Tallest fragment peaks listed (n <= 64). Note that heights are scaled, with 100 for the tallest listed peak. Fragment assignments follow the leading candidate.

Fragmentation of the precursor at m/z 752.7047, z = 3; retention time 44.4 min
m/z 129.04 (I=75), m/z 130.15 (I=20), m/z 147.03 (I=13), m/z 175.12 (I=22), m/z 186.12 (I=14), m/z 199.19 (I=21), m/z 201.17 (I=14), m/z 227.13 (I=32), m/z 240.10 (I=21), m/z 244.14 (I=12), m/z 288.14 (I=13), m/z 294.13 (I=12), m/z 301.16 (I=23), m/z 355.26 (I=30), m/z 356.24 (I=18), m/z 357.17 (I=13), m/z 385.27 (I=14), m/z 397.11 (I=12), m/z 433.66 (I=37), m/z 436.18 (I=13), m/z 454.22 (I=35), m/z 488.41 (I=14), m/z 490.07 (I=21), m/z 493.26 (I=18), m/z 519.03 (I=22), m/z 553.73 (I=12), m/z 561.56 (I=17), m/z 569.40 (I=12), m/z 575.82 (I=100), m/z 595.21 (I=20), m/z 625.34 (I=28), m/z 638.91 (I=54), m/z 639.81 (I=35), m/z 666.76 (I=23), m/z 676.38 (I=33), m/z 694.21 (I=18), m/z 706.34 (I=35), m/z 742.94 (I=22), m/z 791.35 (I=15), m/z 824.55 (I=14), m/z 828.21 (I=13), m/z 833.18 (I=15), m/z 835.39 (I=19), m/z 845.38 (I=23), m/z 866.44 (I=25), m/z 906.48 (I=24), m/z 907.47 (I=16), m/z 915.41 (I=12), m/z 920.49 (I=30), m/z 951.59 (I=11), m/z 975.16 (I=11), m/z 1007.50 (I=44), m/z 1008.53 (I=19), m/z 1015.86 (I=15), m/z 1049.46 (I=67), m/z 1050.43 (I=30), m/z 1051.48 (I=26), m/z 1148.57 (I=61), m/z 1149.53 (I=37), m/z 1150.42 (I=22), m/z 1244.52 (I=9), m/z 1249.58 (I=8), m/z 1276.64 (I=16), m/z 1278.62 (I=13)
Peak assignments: y1 +K = 147.03, y2 +F = 294.13, y4 +AQ = 493.26, y7 +GGV = 706.34, y8 +E = 835.39, y9 +A = 906.48, y10 +T = 1007.50, y11++ +V = 553.73, b5 = 595.21, b6 +V = 694.21, b8 +GD = 866.44, b8++ = 433.66, b10++ +LG = 519.03, b11++ +N = 575.82, b12 +V = 1249.58, b12++ = 625.34, b17++ = 833.18, y1-H2O = 129.04, y9 isotope = 907.47, y10 isotope = 1008.53
Putative peptide: DADRHVGDLGNVTAEGGVAQFK
Reliability: firm
Modified residues: none; Formula: C95H150N30O34; Precursor mass error: -0.4 ppm; Intensity explained: 36%; Bonds covered: 13 of 21; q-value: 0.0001; Protein's organism: Xenopus laevis; Order taken from the database: D1-H5, G7-D8, L9-G10, A19-Q20

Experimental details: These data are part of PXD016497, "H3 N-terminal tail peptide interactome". In terms of species, the sample is from Xenopus laevis. Sample conditions: material: egg extract; extract: biotinylated H3.3 N-terminal tail peptide pull-down, streptavidin beads. The protease here was trypsin. These are HCD spectra acquired on Orbitrap Fusion. Fragment tolerance: 0.5 m/z.